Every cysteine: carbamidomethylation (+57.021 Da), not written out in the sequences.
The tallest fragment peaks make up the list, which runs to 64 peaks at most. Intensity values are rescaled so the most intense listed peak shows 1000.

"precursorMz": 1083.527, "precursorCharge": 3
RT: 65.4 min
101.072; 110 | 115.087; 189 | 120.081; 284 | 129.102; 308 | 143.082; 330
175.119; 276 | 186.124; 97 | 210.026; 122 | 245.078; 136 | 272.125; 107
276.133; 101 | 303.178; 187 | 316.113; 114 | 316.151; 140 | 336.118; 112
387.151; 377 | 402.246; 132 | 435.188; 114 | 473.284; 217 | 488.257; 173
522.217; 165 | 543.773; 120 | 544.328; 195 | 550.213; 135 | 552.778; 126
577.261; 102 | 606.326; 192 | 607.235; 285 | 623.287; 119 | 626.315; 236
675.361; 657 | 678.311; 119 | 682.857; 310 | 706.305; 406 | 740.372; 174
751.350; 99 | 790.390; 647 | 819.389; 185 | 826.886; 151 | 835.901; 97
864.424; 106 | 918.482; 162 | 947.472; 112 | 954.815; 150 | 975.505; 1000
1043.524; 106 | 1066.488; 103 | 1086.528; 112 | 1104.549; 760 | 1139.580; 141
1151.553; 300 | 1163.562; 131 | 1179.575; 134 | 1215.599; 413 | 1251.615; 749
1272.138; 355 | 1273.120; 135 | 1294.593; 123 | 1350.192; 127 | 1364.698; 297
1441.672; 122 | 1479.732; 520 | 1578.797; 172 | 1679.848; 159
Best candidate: AAEDYGVIKTDMFQTVDLFEGKDMAAVQR (confidence 0.99)
Modifications: none
Share of listed intensity explained: 87%
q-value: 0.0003
Source protein: Transgelin (TAGLN, Q01995)
Precursor neutral mass: 3247.559 Da
Stretches of unproven order: T10-D11
Marked peaks:
- 175.119: y1 +R
- 303.178: y2 +Q
- 402.246: y3 +V
- 473.284: y4 +A
- 544.328: y5 +A
- 675.361: y6 +M
- 790.390: y7 +D
- 918.482: y8 +K
- 975.505: y9 +G
- 488.257: y9(2+)
- 1104.549: y10 +E
- 552.778: y10(2+)
- 1251.615: y11 +F
- 626.315: y11(2+)
- 1364.698: y12 +L
- 682.857: y12(2+)
- 1479.732: y13 +D
- 740.372: y13(2+)
- 1578.797: y14 +V
- 1679.848: y15 +T
- 1151.553: y20(2+)
- 1215.599: y21(2+) +K
- 1272.138: y22(2+) +I
- 1350.192: y24(2+) +GV
- 143.082: b2 +AA
- 272.125: b3 +E
- 387.151: b4 +D
- 550.213: b5 +Y
- 607.235: b6 +G
- 706.305: b7 +V
- 819.389: b8 +I
- 1163.562: b11 +KTD
- 1294.593: b12 +M
- 1441.672: b13 +F
- 835.901: b15(2+) +QT
- 1086.528: y10-H2O
- 543.773: y10-H2O(2+)
- 826.886: b15-H2O(2+)
- 115.087: a2
- 522.217: a5
- 678.311: a7
- 186.124: int GK
- 245.078: int ED
- 276.133: int FQ
- 316.113: int AED
- 316.151: int TVD
- 336.118: int DYG
- 435.188: int DYGV
- 101.072: imm. Q
- 120.081: imm. F

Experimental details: Material from Homo sapiens was analysed. Conditions of this sample: run type: fraction series; material: kidney cortex biopsy, pooled; fraction: gel slice 20. Digestion protease: trypsin. Instrument used: Q Exactive HF.